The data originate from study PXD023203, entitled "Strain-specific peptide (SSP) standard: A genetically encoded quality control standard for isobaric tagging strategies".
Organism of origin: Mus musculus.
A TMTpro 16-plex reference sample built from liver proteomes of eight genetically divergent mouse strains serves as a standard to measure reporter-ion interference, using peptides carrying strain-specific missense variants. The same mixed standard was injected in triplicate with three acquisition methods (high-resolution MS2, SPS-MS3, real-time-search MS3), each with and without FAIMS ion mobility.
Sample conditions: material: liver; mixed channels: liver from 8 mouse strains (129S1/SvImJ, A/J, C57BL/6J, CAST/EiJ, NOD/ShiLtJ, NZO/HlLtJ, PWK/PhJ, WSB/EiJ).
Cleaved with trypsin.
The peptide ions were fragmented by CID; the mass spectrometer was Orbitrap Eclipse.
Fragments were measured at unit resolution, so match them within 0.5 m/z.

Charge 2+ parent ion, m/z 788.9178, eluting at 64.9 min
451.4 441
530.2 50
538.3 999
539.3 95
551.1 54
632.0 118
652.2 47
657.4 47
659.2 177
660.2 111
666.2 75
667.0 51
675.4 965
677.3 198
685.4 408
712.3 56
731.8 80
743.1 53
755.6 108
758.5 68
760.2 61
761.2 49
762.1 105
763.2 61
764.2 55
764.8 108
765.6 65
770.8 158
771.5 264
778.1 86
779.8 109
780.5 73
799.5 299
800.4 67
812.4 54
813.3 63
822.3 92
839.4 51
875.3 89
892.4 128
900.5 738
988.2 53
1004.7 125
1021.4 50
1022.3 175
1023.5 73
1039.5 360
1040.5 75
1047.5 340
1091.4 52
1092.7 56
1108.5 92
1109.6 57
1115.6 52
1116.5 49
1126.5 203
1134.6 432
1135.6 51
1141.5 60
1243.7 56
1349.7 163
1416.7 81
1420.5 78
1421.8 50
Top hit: NISQSFTNFSK[TMTpro] - 99%
Modified residues: a TMTpro tag on K11
Molecular formula: C64[13C]7H110N16[15N]2O22
Calculated monoisotopic mass: 1575.8218 Da
Protein match: Cytochrome P450 2C29 (Cyp2c29, Q64458)
Location: 49-59
Species: Mus musculus
Neutral mass: 1575.821 Da
Residues whose order the peaks leave open: N1-I2
Ion assignments: y_1 +K[TMTpro] at 451.4 | y_2 +S at 538.3 | y_3 +F at 685.4 | y_4 +N at 799.5 | y_5 +T at 900.5 | y_6 +F at 1047.5 | y_7 +S at 1134.6 | y_8²⁺ +Q at 632.0 | y_9 +S at 1349.7 | y_9²⁺ at 675.4 | b_5 at 530.2 | b_6 +F at 677.3 | b_8 +TN at 892.4 | b_9 +F at 1039.5 | b_10 +S at 1126.5 | b_10-H2O at 1108.5 | precursor-H2O²⁺ at 779.8 | y_2 iso1 at 539.3 | y_4 iso1 at 800.4 | b_9 iso1 at 1040.5 | y_7 iso1 at 1135.6